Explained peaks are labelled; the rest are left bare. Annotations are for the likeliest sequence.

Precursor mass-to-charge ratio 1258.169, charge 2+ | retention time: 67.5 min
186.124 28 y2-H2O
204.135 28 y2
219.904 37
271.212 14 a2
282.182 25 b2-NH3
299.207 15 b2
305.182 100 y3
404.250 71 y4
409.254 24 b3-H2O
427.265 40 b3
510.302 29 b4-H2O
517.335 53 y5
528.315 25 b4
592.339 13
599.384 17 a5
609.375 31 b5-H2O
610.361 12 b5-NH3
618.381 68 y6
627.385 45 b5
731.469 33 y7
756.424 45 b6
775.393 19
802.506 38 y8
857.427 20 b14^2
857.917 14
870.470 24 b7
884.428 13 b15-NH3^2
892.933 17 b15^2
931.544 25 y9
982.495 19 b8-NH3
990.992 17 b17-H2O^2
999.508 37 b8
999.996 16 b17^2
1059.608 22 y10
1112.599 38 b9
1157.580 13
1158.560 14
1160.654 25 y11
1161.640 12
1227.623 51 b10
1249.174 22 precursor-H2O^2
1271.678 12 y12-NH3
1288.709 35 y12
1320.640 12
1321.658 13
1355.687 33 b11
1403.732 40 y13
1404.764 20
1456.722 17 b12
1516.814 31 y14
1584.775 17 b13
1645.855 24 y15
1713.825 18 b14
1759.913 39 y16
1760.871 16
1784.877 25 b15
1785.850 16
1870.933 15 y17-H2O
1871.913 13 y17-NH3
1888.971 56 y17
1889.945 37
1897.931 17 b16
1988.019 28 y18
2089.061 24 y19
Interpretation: K(cam)IQTVENELDQTQEALTLVTGK (low); (cam)-KIQTVENELDQTQEALTLVTGK (very low)
Positional isomers that this scan does not fully resolve.

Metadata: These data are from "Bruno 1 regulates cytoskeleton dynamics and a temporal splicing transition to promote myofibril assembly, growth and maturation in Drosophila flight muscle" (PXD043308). The analysed material came from Drosophila melanogaster. The proteins underwent trypsin digestion. Spectra were recorded on Q Exactive HF using HCD fragmentation.